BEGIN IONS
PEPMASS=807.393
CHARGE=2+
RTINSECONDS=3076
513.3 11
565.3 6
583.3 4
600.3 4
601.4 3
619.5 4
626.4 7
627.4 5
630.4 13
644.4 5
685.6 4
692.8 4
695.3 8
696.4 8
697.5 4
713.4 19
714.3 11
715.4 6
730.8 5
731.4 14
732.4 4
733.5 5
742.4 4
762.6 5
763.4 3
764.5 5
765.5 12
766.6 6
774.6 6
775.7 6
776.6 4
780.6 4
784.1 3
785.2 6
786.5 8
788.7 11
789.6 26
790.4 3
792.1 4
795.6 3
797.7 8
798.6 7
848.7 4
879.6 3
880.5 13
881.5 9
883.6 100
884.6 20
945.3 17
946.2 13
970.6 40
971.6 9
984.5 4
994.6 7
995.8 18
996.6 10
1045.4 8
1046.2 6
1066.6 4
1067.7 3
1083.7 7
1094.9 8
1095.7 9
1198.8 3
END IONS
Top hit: ENGDDLSPGVNELVR (0.99)
Chemical formula: C66H108N20O27
Calculated monoisotopic mass: 1612.7693 Da
From protein: DNA-directed RNA polymerase subunit beta (rpoB, Q18CF1)
Location: 909-923
Observed mass: 1612.771 Da
Order not shown by the fragments: E1-D5, G9-V10, N11-R15
Fragment annotation: 513.3 [b5-H2O], 626.4 [b6-H2O], 630.4 [y5], 644.4 [b6], 713.4 [b7-H2O], 731.4 [b7], 732.4 [b7 M+1], 786.5 [y7], 883.6 [y8], 884.6 [y8 M+1], 970.6 [y9], 971.6 [y9 M+1], 984.5 [b10], 1066.6 [y10-NH3], 1067.7 [y10-NH3 M+1], 1083.7 [y10]

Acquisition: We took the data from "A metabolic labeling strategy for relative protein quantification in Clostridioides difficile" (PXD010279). The material is from Clostridioides difficile 630. Sample details: strain: 630Δerm; material: cells; extract: cytosolic protein fraction; medium: brain heart infusion (BHI) complex medium; time: early stationary phase; internal standard: 15N-labelled cells grown on 15N-CDCM. Digestion enzyme: trypsin. For these measurements the instrument was LTQ Orbitrap Velos and fragmentation was done by CID. MS2 resolution: low (0.5 m/z tolerance).